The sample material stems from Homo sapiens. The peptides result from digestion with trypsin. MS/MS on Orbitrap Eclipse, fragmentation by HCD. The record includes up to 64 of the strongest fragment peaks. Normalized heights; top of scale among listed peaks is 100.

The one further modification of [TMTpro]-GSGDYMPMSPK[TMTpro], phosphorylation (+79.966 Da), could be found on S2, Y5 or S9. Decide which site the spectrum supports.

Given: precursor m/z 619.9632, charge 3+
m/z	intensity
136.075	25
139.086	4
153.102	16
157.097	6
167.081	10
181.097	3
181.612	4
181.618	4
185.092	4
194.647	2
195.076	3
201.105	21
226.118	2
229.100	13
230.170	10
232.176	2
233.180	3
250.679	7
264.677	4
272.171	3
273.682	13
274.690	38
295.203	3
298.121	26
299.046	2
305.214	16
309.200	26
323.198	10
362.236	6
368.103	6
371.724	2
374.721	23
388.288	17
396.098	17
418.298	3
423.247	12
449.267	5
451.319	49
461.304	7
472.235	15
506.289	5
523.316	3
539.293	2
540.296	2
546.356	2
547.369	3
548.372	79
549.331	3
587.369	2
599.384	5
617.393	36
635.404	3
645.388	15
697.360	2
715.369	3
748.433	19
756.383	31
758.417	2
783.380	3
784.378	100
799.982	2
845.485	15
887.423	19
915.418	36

[TMTpro]-GSGDYMPMS[Phospho]PK[TMTpro], modified at S9. What is seen for y5++ at 472.235, b5+ at 784.378 and b6+ at 915.418 fits S9 and does not fit Y5. A modification at S9 accounts for y5++ at 472.235, b5+ at 784.378 and b6+ at 915.418, whereas one at S2 does not.

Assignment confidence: secure
Fragment assignments:
mz,ion
451.319,y1+
548.372,y2+
274.690,y2++
715.369,y3+
472.235,y5++
362.236,b1+
449.267,b2+
506.289,b3+
784.378,b5+
915.418,b6+
617.393,y3-H3PO4+
697.360,y3-H2O+
309.200,y3-H3PO4++
748.433,y4-H3PO4+
374.721,y4-H3PO4++
845.485,y5-H3PO4+
423.247,y5-H3PO4++
756.383,a5+
887.423,a6+
201.105,int. MP-CO
229.100,int. MP
299.046,int. MS[Phospho]
396.098,int. PMS[Phospho]
136.075,immonium Y
305.214,tag ion